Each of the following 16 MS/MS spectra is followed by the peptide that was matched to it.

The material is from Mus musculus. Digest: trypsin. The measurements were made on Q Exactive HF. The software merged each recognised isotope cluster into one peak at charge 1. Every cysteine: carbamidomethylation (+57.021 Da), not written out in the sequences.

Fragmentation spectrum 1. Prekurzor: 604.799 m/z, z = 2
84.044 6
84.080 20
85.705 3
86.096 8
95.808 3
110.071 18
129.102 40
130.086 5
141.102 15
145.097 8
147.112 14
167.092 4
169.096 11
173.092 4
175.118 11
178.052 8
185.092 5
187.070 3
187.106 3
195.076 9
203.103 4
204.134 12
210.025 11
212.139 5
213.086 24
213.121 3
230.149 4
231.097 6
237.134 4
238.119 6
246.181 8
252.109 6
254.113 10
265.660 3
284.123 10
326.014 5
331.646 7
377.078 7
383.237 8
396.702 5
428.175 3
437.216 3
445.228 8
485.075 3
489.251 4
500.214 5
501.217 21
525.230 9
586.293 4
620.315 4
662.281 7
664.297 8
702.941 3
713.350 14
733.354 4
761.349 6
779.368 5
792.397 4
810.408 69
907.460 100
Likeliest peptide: ETAPPGSADHVK (prob. 0.99)
Fragment annotation:
147.112,y1+
246.181,y2+
383.237,y3+
713.350,y7+
810.408,y8+
907.460,y9+
231.097,b2+
129.102,y1-H2O+
130.086,y1-NH3+
792.397,y8-H2O+
396.702,y8-H2O++
445.228,y9-H2O++
213.086,b2-H2O+
284.123,b3-H2O+
203.103,a2+
141.102,internal-AP-CO
145.097,internal-TA-CO
169.096,internal-AP
173.092,internal-TA
187.070,internal-AD
237.134,internal-HV
428.175,internal-PGSAD
525.230,internal-PPGSAD
84.044,immonium E-H2O
84.080,immonium K-NH3
110.071,immonium H

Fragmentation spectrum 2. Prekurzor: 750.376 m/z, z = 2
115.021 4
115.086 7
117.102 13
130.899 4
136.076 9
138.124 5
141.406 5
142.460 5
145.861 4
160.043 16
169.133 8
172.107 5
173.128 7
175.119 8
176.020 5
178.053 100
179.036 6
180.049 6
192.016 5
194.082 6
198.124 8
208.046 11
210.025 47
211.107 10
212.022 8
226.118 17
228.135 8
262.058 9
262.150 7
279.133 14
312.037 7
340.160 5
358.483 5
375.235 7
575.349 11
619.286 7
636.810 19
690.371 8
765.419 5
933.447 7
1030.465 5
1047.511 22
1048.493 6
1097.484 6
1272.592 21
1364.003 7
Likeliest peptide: VQPQNDQDSILSR (prob. 0.99)
Fragment annotation:
175.119,y1+
262.150,y2+
375.235,y3+
575.349,y5+
690.371,y6+
933.447,y8+
1047.511,y9+
636.810,y11++
228.135,b2+
1030.465,y9-NH3+
211.107,b2-NH3+
340.160,internal-PQN

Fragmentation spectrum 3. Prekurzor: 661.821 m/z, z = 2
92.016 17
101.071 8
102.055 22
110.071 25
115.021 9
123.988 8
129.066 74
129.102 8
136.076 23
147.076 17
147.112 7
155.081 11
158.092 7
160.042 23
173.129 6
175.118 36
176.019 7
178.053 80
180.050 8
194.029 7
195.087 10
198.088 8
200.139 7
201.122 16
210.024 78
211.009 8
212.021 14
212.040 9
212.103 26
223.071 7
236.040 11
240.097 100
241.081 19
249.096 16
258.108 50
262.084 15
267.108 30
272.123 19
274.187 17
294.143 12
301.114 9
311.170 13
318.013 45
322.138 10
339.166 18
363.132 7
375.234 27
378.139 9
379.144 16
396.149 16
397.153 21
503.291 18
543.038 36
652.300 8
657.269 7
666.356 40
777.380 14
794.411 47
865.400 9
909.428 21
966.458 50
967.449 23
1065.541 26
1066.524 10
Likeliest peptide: EQVGDQYQTVR (prob. 0.99)
Fragment annotation:
175.118,y1+
274.187,y2+
375.234,y3+
503.291,y4+
666.356,y5+
794.411,y6+
909.428,y7+
966.458,y8+
1065.541,y9+
258.108,b2+
158.092,y1-NH3+
777.380,y6-NH3+
240.097,b2-H2O+
241.081,b2-NH3+
339.166,b3-H2O+
102.055,a1+
272.123,internal-VGD
301.114,internal-GDQ
101.071,immonium Q
136.076,immonium Y

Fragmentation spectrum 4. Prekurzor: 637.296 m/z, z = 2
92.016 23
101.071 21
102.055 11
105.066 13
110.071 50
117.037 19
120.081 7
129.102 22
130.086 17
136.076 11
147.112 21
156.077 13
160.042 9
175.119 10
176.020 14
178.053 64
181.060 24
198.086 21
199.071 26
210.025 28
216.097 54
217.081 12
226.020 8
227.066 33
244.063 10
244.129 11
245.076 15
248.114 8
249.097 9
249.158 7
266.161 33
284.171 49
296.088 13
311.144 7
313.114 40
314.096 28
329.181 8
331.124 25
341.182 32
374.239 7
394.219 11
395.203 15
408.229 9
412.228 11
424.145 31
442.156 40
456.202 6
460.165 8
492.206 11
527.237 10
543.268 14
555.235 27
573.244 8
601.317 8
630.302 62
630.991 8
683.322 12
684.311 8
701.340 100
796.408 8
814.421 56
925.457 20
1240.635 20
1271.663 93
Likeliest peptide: EDSQLASMQHK (prob. 0.99)
Fragment annotation:
147.112,y1+
284.171,y2+
412.228,y3+
543.268,y4+
630.302,y5+
701.340,y6+
814.421,y7+
245.076,b2+
460.165,b4+
573.244,b5+
129.102,y1-H2O+
130.086,y1-NH3+
266.161,y2-H2O+
394.219,y3-H2O+
395.203,y3-NH3+
683.322,y6-H2O+
684.311,y6-NH3+
796.408,y7-H2O+
925.457,y8-NH3+
227.066,b2-H2O+
314.096,b3-H2O+
442.156,b4-H2O+
555.235,b5-H2O+
102.055,a1+
217.081,a2+
198.086,internal-SQ-H2O
216.097,internal-SQ
313.114,internal-DSQ-H2O
329.181,internal-SQL
331.124,internal-DSQ
101.071,immonium Q
110.071,immonium H

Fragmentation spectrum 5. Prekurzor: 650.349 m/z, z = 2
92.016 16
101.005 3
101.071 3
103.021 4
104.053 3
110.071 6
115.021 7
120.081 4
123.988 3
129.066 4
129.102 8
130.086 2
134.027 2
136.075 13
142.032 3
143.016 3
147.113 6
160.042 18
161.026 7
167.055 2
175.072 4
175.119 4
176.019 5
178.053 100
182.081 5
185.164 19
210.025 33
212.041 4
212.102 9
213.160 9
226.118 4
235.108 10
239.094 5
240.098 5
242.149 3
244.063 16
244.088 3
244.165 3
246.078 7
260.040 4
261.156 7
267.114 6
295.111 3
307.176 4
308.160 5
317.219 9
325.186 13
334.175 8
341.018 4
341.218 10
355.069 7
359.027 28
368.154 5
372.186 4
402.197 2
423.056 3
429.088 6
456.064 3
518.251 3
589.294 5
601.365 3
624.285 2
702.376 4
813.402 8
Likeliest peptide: LVEQQIAQENK (prob. 0.90)
Fragment annotation:
147.113,y1+
261.156,y2+
518.251,y4+
589.294,y5+
702.376,y6+
213.160,b2+
129.102,y1-H2O+
130.086,y1-NH3+
372.186,y3-H2O+
813.402,y7-NH3+
185.164,a2+
101.071,immonium Q

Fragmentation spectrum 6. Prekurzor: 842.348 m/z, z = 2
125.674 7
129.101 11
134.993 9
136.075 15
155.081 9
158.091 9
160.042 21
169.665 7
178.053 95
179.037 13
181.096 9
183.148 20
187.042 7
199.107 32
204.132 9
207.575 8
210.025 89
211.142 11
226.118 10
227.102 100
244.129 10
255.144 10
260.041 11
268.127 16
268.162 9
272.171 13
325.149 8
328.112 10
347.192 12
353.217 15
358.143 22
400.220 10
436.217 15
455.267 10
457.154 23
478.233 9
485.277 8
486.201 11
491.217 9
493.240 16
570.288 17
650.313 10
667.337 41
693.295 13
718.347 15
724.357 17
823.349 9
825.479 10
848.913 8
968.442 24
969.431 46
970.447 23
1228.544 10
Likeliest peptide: DDPEMQPTYEMAEK (prob. 0.90)
Fragment annotation:
347.192,y3+
478.233,y4+
968.442,y8+
328.112,b3+
457.154,b4+
129.101,y1-H2O+
136.075,immonium Y

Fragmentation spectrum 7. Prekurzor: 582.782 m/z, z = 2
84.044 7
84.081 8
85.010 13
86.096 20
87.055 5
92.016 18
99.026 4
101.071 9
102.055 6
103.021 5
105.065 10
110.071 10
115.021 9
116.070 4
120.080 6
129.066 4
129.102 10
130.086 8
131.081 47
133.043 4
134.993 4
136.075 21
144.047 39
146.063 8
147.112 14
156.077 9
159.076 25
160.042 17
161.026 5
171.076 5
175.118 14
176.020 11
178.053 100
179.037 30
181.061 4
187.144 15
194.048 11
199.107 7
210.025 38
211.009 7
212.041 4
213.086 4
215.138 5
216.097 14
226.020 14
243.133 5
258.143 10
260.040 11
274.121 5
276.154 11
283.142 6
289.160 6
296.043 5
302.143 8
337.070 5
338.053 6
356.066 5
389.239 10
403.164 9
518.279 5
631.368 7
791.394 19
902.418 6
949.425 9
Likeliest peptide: SASQCLEIEK (prob. 0.99)
Fragment annotation:
147.112,y1+
276.154,y2+
389.239,y3+
518.279,y4+
631.368,y5+
791.394,y6+
159.076,b2+
129.102,y1-H2O+
130.086,y1-NH3+
258.143,y2-H2O+
902.418,y7-NH3+
131.081,a2+
403.164,internal-CLE
84.044,immonium E-H2O
84.081,immonium K-NH3
86.096,immonium L/I
101.071,immonium Q
102.055,immonium E
133.043,immonium C(cam)

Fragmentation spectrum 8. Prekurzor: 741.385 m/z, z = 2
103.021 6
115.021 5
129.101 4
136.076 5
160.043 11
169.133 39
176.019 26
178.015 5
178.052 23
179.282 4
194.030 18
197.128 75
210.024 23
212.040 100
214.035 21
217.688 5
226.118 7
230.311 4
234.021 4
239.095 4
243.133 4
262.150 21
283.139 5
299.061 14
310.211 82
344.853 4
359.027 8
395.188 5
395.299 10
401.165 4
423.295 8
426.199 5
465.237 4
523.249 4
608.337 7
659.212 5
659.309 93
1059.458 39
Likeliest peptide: PVLLPSTDPGQDSR (prob. 0.90)
Fragment annotation:
262.150,y2+
659.309,y6+
1059.458,y10+
197.128,b2+
310.211,b3+
423.295,b4+
169.133,a2+
395.299,a4+
283.139,internal-PGQ
401.165,internal-PSTD

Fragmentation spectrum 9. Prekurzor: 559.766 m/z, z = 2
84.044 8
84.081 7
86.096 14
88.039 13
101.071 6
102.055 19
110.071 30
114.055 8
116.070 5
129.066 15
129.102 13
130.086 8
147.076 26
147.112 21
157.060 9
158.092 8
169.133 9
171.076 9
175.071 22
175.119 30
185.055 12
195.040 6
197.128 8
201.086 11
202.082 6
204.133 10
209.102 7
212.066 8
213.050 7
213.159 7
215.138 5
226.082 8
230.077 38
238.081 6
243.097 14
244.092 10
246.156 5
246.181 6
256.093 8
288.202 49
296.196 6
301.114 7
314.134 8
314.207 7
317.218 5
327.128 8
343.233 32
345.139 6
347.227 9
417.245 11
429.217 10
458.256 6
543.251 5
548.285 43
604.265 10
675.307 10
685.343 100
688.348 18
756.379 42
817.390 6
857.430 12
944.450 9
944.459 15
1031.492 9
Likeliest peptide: SSSTAHMELR (prob. 0.99)
Fragment annotation:
175.119,y1+
288.202,y2+
417.245,y3+
548.285,y4+
685.343,y5+
756.379,y6+
857.430,y7+
429.217,y7++
944.459,y8+
1031.492,y9+
175.071,b2+
158.092,y1-NH3+
157.060,b2-H2O+
244.092,b3-H2O+
345.139,b4-H2O+
147.076,a2+
209.102,internal-AH
84.044,immonium E-H2O
86.096,immonium L/I
102.055,immonium E
110.071,immonium H

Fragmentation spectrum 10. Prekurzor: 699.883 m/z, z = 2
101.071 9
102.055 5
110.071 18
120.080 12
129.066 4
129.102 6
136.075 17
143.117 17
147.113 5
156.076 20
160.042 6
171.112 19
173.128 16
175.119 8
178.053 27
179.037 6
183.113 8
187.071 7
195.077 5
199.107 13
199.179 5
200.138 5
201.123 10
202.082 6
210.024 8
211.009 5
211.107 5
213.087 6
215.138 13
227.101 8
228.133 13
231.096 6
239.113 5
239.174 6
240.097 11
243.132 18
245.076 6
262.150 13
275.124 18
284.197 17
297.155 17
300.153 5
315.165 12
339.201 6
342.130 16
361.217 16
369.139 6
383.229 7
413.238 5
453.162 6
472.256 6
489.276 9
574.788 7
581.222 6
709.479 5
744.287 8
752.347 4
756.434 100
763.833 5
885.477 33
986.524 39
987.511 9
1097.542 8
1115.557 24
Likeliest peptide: GLIETEGPLQVSR (prob. 0.99)
Fragment annotation:
175.119,y1+
262.150,y2+
361.217,y3+
489.276,y4+
756.434,y7+
885.477,y8+
986.524,y9+
1115.557,y10+
171.112,b2+
284.197,b3+
413.238,b4+
143.117,a2+
187.071,internal-EG
200.138,internal-QV-CO
213.087,internal-ET-H2O
215.138,internal-IE-CO
228.133,internal-QV
231.096,internal-ET
243.132,internal-IE
297.155,internal-QVS-H2O
315.165,internal-QVS
339.201,internal-PLQ
101.071,immonium Q
102.055,immonium E

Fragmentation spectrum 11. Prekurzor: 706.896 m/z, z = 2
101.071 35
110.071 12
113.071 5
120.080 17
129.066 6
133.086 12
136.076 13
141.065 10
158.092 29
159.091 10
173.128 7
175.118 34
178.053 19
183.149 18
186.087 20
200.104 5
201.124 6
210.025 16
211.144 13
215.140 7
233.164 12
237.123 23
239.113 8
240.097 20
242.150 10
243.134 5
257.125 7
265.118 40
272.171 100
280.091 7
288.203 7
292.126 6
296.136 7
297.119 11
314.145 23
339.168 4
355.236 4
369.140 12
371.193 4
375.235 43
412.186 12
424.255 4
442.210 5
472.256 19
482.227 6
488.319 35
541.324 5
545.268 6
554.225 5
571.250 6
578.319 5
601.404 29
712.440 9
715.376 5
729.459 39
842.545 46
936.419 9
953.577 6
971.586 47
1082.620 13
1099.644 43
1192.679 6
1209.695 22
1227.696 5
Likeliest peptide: NAQQELQIISLR (prob. 0.99)
Fragment annotation:
175.118,y1+
288.203,y2+
375.235,y3+
488.319,y4+
601.404,y5+
729.459,y6+
842.545,y7+
971.586,y8+
1099.644,y9+
1227.696,y10+
186.087,b2+
314.145,b3+
442.210,b4+
571.250,b5+
712.440,y6-NH3+
953.577,y8-H2O+
1082.620,y9-NH3+
541.324,y9-H2O++
1209.695,y10-H2O+
296.136,b3-H2O+
297.119,b3-NH3+
554.225,b5-NH3+
158.092,a2+
173.128,internal-IS-CO
200.104,internal-AQ
201.124,internal-IS
215.140,internal-EL-CO
242.150,internal-LQ
243.134,internal-EL
257.125,internal-QQ
355.236,internal-LQI
371.193,internal-QEL
101.071,immonium Q

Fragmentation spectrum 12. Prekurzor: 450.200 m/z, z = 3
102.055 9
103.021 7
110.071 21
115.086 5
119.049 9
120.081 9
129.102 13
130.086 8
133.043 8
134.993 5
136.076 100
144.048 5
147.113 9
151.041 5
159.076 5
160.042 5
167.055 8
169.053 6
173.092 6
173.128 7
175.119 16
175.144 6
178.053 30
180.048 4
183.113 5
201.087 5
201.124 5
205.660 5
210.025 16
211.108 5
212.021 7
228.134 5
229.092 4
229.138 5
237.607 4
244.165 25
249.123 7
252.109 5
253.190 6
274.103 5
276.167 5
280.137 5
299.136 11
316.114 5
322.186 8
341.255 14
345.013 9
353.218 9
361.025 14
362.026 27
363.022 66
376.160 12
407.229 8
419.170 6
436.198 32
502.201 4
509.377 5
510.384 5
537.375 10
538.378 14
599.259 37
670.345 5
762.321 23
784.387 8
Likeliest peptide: AEDTGIYYCTR (prob. 0.99)
Fragment annotation:
175.119,y1+
276.167,y2+
436.198,y3+
599.259,y4+
762.321,y5+
201.087,b2+
316.114,b3+
419.170,y3-NH3+
173.092,a2+
274.103,internal-DTG
102.055,immonium E
133.043,immonium C(cam)
136.076,immonium Y

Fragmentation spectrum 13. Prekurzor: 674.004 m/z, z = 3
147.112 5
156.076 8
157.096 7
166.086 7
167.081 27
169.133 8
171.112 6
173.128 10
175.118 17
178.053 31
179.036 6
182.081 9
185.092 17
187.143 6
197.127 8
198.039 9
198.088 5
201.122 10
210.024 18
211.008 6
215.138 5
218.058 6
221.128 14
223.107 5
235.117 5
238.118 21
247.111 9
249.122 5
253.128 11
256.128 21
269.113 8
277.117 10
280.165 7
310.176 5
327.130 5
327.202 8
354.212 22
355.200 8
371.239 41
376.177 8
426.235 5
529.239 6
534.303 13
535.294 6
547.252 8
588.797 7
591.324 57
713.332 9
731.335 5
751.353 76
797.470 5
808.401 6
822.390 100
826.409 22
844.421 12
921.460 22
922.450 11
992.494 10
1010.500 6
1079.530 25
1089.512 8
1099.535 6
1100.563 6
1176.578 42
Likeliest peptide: LGMTGSPSLPSAVACGYPVR (prob. 0.99)
Fragment annotation:
175.118,y1+
371.239,y3+
534.303,y4+
591.324,y5+
751.353,y6+
376.177,y6++
822.390,y7+
921.460,y8+
992.494,y9+
1079.530,y10+
1176.578,y11+
588.797,y11++
171.112,b2+
547.252,b6+
731.335,b8+
844.421,b9+
1099.535,b12+
354.212,y3-NH3+
529.239,b6-H2O+
713.332,b8-H2O+
826.409,b9-H2O+
1010.500,b11-H2O+
157.096,internal-SP-CO
167.081,internal-SP-H2O
169.133,internal-PV-CO
173.128,internal-SL-CO
185.092,internal-SP
197.127,internal-PV
201.122,internal-SL
218.058,internal-CG
238.118,internal-PSA-H2O
256.128,internal-PSA
426.235,internal-PSAVA

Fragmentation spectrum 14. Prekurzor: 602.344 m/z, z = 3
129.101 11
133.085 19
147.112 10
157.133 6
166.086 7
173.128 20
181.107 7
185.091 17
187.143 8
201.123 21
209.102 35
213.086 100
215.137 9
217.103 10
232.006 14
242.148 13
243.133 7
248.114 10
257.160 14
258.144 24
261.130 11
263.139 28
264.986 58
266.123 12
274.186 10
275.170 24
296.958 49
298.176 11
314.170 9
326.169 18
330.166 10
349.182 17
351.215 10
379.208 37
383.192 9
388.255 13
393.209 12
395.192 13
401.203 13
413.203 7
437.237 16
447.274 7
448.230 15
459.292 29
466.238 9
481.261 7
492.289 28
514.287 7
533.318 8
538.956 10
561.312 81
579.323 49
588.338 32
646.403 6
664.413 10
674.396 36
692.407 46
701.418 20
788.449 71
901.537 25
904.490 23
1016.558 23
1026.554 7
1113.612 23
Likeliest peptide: HAGLLSLPDISLEALQK (prob. 0.99)
Fragment annotation:
147.112,y1+
275.170,y2+
388.255,y3+
459.292,y4+
588.338,y5+
701.418,y6+
351.215,y6++
788.449,y7+
901.537,y8+
1016.558,y9+
1113.612,y10+
209.102,b2+
266.123,b3+
379.208,b4+
492.289,b5+
579.323,b6+
692.407,b7+
904.490,b9+
129.101,y1-H2O+
257.160,y2-H2O+
258.144,y2-NH3+
248.114,b3-H2O+
561.312,b6-H2O+
674.396,b7-H2O+
181.107,a2+
664.413,a7+
173.128,internal-LS-CO
185.091,internal-PD-CO
201.123,internal-LS
213.086,internal-PD
215.137,internal-LE-CO
242.148,internal-LQ
243.133,internal-LE
298.176,internal-SLP
314.170,internal-LEA
326.169,internal-LPD
330.166,internal-SLE
401.203,internal-SLEA
413.203,internal-SLPD

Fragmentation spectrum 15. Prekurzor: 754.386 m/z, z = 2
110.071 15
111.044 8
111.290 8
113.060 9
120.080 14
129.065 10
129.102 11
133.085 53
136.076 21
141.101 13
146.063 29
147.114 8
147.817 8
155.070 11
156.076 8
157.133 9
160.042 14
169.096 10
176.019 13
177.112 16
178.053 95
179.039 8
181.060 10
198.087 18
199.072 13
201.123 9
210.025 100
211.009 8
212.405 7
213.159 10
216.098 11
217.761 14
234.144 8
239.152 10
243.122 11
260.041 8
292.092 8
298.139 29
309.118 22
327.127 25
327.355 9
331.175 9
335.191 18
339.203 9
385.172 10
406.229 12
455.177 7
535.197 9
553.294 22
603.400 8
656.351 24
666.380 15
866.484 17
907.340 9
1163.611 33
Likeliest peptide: ESQPAESLLFATSK (prob. 0.99)
Fragment annotation:
147.114,y1+
234.144,y2+
335.191,y3+
406.229,y4+
553.294,y5+
666.380,y6+
866.484,y8+
1163.611,y11+
129.102,y1-H2O+
199.072,b2-H2O+
327.127,b3-H2O+
298.139,internal-PAE
385.172,internal-PAES
120.080,immonium F

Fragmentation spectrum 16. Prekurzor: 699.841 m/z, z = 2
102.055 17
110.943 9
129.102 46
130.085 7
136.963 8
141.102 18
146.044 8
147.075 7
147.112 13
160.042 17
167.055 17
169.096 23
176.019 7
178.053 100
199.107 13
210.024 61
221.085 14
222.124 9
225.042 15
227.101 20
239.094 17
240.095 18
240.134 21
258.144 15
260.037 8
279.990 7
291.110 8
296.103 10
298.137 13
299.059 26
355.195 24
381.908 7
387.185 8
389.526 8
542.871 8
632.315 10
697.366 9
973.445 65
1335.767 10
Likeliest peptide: APEKPEDVQEEK (prob. 0.90)
Fragment annotation:
147.112,y1+
632.315,y5+
973.445,y8+
169.096,b2+
298.137,b3+
129.102,y1-H2O+
130.085,y1-NH3+
258.144,y2-H2O+
387.185,y3-H2O+
141.102,a2+
355.195,internal-PEK
102.055,immonium E